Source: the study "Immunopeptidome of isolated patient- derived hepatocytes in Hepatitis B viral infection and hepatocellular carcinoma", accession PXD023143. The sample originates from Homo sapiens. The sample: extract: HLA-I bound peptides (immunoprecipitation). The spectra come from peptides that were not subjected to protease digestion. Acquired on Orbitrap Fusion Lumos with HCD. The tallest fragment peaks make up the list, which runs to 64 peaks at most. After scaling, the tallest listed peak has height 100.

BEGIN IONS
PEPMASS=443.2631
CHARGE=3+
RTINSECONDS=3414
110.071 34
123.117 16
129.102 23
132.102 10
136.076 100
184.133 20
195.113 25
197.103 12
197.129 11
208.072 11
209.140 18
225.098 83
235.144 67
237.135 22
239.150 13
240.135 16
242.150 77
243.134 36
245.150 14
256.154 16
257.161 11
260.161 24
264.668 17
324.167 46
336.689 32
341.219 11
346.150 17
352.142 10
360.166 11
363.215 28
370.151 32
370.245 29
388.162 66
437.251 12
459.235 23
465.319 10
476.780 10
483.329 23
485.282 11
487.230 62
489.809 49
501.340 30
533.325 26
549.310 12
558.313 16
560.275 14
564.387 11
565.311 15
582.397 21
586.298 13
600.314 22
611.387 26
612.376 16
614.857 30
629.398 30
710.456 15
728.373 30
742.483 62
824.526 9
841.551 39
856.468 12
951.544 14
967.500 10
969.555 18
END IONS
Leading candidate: VYSHVIQKLQL (99%)
Calculated mass: 1326.7660 Da
Error: +1.1 ppm
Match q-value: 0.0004
From protein: L-serine dehydratase/L-threonine deaminase (SDS, P20132)
Position in protein: 277-287
Peak labels: 132.10 y1 | 260.16 y2 | 501.34 y4 | 629.40 y5 | 742.48 y6 | 841.55 y7 | 489.81 y8++ | 533.33 y9++ | 614.86 y10++ | 487.23 b4 | 586.30 b5 | 242.15 y2-H2O | 243.13 y2-NH3 | 483.33 y4-H2O | 612.38 y5-NH3 | 824.53 y7-NH3 | 235.14 a2 | 459.24 a4 | 324.17 int(SHV) | 341.22 int(VIQ) | 370.15 int(YSH-H2O) | 370.25 int(IQK) | 388.16 int(YSH) | 437.25 int(SHVI) | 110.07 H immonium | 136.08 Y immonium